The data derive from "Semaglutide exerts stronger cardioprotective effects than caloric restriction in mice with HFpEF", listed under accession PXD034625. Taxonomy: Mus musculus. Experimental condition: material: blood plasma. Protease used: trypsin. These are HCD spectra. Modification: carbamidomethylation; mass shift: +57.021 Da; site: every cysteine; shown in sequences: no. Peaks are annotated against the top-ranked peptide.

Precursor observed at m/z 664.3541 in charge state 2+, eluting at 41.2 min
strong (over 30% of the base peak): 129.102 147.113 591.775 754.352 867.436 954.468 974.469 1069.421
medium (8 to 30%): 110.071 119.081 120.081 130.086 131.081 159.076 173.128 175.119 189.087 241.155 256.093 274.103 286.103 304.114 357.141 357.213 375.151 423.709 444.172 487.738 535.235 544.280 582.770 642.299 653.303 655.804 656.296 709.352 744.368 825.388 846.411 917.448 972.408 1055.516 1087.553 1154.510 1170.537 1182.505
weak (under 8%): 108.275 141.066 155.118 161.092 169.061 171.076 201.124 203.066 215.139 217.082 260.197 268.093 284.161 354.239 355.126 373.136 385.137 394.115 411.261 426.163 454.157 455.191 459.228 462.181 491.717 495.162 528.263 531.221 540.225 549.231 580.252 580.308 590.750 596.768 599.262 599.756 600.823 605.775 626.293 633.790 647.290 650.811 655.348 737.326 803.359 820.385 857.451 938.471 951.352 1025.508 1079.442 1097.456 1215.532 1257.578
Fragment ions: 110.07 H immonium | 175.12 y1 | 241.16 b2 | 354.24 b3 | 411.26 b4 | 423.71 y6^2 | 459.23 y7^2 | 487.74 y8^2 | 544.28 y9^2 | 580.31 y4 | 600.82 y10^2 | 655.35 parent-H2O^2 | 709.35 y5 | 846.41 y6 | 917.45 y7 | 974.47 y8 | 1087.55 y9
Candidate peptides:
1. (fo)-VILGAHEEYIR - leaning